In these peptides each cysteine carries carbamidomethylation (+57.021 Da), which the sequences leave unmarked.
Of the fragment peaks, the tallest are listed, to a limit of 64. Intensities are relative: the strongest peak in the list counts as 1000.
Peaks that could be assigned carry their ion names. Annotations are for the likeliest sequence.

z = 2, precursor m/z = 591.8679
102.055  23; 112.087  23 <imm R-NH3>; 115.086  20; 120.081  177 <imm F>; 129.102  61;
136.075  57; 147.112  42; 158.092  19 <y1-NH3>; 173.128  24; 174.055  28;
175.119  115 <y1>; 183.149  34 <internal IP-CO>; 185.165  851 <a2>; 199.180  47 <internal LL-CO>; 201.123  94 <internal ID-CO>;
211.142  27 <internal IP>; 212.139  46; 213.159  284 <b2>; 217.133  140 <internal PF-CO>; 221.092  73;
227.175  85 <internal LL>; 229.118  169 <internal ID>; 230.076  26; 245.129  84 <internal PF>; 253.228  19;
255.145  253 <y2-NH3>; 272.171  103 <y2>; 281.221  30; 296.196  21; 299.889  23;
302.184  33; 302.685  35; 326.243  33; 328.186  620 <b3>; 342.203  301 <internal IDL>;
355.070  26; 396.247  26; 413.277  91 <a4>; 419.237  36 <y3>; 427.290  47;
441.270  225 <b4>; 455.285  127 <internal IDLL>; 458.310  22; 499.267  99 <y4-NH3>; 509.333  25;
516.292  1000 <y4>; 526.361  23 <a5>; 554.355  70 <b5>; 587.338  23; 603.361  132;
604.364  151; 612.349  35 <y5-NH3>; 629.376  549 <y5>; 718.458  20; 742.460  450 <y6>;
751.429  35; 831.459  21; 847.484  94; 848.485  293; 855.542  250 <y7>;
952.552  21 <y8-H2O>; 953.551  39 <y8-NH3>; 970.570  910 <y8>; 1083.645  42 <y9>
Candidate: VIDLLIPFPR
Probability: 0.99
Molecular formula: C58H95N13O13
Monoisotopic mass: 1181.7172 Da
Precursor error: +3.4 ppm
Observed mass: 1181.721 Da
Order not shown by the fragments: none

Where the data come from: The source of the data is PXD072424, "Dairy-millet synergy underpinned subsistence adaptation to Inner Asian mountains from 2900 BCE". Recorded for this sample: organism: Homo sapiens; material: dental calculus; extract: EDTA demineralization, FASP tryptic digest. For digestion, trypsin was used. Instrument used: Q Exactive HF.